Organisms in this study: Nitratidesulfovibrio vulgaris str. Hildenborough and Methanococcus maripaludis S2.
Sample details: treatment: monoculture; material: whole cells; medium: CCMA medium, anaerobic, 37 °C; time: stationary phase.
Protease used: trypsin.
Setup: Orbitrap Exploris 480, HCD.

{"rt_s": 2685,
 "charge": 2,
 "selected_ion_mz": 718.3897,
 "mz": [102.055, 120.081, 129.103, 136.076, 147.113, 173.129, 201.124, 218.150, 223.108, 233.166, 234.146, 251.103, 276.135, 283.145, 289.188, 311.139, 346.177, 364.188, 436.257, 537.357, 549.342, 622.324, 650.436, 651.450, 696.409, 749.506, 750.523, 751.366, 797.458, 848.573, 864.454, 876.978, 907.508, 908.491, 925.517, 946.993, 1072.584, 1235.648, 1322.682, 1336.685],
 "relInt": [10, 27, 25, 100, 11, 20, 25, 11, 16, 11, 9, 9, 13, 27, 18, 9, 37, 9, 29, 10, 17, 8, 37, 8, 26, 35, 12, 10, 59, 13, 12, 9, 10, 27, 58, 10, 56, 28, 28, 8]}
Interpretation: ISYFQTFLFAAK
Conf.: very high, 99%
Modified residues: none | Formula: C72H102N14O17 | Share of listed intensity explained: 77% | Protein: Transcriptional regulator, LysR Family Member (MMP1712, Q6LWJ7) | Neutral mass: 1434.765 Da
Ion assignments: 136.076 = imm(Y), 797.458 = y7, 925.517 = y8, 1072.584 = y9, 346.177 = b3-H2O, 436.257 = y4, 1322.682 = y11, 1235.648 = y10, 908.491 = y8-NH3, 283.145 = int YF-CO, 120.081 = imm(F), 696.409 = y6, 129.103 = y1-H2O, 201.124 = b2, 173.129 = a2, 289.188 = y3, 549.342 = y5, 223.108 = int SY-CO, 276.135 = int FQ, 218.150 = y2, 147.113 = y1, 907.508 = y8-H2O, 311.139 = int YF, 364.188 = b3, 251.103 = int SY
Another precursor seems to contribute: AVRPLIVVENGASKVTEEILEKMESK, charge 4, m/z 718.15; its peaks: 234.146 = y2, 622.324 = y5, 650.436 = b6, 749.506 = b7, 751.366 = y6, 848.573 = b8, 864.454 = y7